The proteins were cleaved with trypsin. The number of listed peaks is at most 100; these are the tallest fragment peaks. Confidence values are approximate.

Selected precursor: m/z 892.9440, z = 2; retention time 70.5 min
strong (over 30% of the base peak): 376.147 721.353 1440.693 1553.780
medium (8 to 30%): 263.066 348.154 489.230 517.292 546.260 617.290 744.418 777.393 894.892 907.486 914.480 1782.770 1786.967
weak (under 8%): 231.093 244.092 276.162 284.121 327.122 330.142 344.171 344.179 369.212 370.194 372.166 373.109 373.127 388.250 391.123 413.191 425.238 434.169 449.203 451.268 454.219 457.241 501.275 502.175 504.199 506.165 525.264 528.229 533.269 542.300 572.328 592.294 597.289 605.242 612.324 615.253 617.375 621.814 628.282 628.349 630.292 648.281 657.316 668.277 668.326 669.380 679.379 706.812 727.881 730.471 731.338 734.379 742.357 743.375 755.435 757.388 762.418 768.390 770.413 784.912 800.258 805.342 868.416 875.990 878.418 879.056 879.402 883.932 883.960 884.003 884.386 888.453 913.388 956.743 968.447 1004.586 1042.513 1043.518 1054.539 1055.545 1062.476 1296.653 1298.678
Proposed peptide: M[Oxidation]DILGANFYGAVEQIK, probability 0.99
Chemical formula: C80H125N19O25S
Identified fragments:
376.147,b3
617.290,b6
517.292,y4
348.154,a3
263.066,b2
489.230,b4
907.486,y8
744.418,y7
546.260,b5
1296.653,y12
388.250,y3
425.238,b4-CH4SO
883.932,precursor-H2O^2+
878.418,b8
731.338,b7
1054.539,y9
669.380,y6-H2O